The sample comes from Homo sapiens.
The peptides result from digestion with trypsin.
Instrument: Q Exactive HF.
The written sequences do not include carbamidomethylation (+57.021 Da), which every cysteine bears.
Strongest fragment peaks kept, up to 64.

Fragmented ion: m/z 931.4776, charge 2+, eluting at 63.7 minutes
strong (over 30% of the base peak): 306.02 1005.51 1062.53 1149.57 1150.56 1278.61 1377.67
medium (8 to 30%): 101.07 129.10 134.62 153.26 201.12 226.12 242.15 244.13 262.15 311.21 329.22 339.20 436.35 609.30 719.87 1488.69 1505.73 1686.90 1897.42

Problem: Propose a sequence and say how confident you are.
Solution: VGSIQVESGPWLAFESR
P(correct): 99%
Competing matches: none

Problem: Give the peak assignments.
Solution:
| m/z | ion |
|---|---|
| 1278.61 | y11 |
| 1149.57 | y10 |
| 1377.67 | y12 |
| 1062.53 | y9 |
| 1005.51 | y8 |
| 226.12 | b3-H2O |
| 1505.73 | y13 |
| 339.20 | b4-H2O |
| 609.30 | y5 |
| 262.15 | y2 |
| 101.07 | immonium Q |
| 244.13 | b3 |
| 129.10 | a2 |
| 242.15 | int IQ |
| 201.12 | int SI |

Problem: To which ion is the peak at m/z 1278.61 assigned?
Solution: m/z 1278.61 = y11; the last 11 residues (ESGPWLAFESR), charge 1+.

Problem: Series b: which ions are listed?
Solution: b3.